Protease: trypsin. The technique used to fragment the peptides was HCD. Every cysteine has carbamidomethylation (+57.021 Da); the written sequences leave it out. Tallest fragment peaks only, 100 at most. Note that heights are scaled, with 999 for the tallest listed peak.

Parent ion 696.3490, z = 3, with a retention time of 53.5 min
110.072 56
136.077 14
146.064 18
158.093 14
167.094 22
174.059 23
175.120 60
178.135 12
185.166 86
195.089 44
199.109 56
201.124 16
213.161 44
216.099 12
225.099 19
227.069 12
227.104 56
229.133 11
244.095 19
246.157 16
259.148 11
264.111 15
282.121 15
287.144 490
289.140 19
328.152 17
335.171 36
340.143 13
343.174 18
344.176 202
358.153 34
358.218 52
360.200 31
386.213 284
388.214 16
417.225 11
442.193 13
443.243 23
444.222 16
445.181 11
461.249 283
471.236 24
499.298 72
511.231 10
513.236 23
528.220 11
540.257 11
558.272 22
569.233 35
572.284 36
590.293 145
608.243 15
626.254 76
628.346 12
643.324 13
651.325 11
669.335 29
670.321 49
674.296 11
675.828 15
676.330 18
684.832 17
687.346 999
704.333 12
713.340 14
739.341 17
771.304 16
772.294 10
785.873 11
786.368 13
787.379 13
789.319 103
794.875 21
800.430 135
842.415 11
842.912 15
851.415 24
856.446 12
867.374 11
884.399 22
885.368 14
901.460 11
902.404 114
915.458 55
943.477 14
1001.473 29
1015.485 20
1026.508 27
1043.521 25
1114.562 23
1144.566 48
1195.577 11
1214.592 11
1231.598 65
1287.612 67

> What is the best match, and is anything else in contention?
[+42.0106]-MLVLYGHSTQDLPETNAR (almost certain)

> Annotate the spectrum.
687.346 = y6+; 287.144 = b2+; 386.213 = b3+; 461.249 = y4+; 344.176 = y6++; 590.293 = y5+; 800.430 = y7+; 185.166 = internal LV-CO; 499.298 = b4+; 1287.612 = b11+; 1231.598 = y11+; 175.120 = y1+; 199.109 = internal PE-CO; 110.072 = H immonium; 227.104 = internal PE; 915.458 = y8+; 358.218 = a3+; 670.321 = y6-NH3+; 1144.566 = y10+; 195.089 = internal GH; 213.161 = internal LV; 335.171 = y6-H2O++; 572.284 = y5-H2O+; 358.153 = internal YGH; 360.200 = y3+; 669.335 = y6-H2O+; 1026.508 = b9-H2O+; 1043.521 = y9+; 851.415 = y15++; 471.236 = internal LYGH; 174.059 = b1+; 513.236 = internal PETNA; 167.094 = internal GH-CO; 794.875 = y14++; 244.095 = internal QD; 225.099 = internal HS; 146.064 = a1+; 343.174 = y3-NH3+; 676.330 = y12-H2O++ isotope; 328.152 = internal PET; 684.832 = y12++; 246.157 = y2+; 444.222 = y4-NH3+; 264.111 = internal GHS-H2O; 282.121 = internal GHS; 842.912 = y15-NH3++; 675.828 = y12-H2O++; 136.077 = Y immonium; 713.340 = y13++; 158.093 = y1-NH3+; 943.477 = b8+; 442.193 = internal PETN; 786.368 = y14-NH3++; 856.446 = b7+; 216.099 = internal TN; 704.333 = y13-H2O++; 785.873 = y14-H2O++; 259.148 = a2+; 842.415 = y15-H2O++; 229.133 = y2-NH3+

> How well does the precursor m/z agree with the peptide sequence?
We calculate m/z 696.3457, so the error is +4.7 ppm.

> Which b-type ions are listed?
b1, b2, b3, b4, b7, b8 and b11.

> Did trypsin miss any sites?
No, none.